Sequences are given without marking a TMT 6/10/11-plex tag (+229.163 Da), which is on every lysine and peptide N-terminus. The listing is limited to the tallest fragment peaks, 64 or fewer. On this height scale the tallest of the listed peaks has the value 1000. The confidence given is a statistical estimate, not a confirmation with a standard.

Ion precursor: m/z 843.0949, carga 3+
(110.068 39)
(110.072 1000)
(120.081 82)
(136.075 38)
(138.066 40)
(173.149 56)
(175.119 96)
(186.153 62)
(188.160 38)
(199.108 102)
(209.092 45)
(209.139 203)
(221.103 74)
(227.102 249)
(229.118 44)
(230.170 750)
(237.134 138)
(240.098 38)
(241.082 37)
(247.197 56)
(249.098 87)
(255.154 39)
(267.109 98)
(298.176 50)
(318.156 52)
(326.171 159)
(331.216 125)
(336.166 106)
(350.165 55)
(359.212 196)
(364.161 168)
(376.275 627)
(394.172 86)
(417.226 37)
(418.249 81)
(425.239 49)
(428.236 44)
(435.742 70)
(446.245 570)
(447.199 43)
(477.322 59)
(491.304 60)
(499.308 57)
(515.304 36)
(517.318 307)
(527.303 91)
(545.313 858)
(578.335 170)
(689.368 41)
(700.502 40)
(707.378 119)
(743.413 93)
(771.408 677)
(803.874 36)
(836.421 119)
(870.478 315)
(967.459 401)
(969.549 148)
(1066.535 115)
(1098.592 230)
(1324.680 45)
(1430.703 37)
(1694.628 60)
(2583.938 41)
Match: ESVPEVVEPEHVMEESDK 99%
PTMs: only the fixed ones
Precursor mass error: +2.5 ppm
Share of listed intensity explained: 85%
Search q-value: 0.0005
Protein's organism: Pisum sativum
Precursor neutral mass: 2526.263 Da
Fragment matches:
  110.072 immonium H
  199.108 PE-CO internal
  209.092 PE-H2O internal
  209.139 HV-CO internal
  227.102 PE internal
  229.118 EV internal
  230.170 cleaved tag
  237.134 HV internal
  249.098 EH-H2O internal
  267.109 EH internal
  326.171 VPE internal
  331.216 a1
  359.212 b1
  364.161 PEH internal
  376.275 y1
  418.249 a2
  425.239 VPEV internal
  428.236 b2-H2O
  446.245 b2
  491.304 y2
  517.318 a3
  527.303 b3-H2O
  545.313 b3
  578.335 y3
  689.368 y4-H2O
  707.378 y4
  743.413 a5
  771.408 b5
  836.421 y5
  870.478 b6
  967.459 y6
  969.549 b7
  1066.535 y7
  1098.592 b8
  1324.680 b10

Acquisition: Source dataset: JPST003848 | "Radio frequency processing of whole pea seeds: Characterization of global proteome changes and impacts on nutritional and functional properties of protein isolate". Sample organism: Lathyrus oleraceus subsp. oleraceus. Experimental condition: material: seed protein isolate. Cleavage enzyme: trypsin. Peptides were fragmented with HCD and the spectra were recorded on Q Exactive.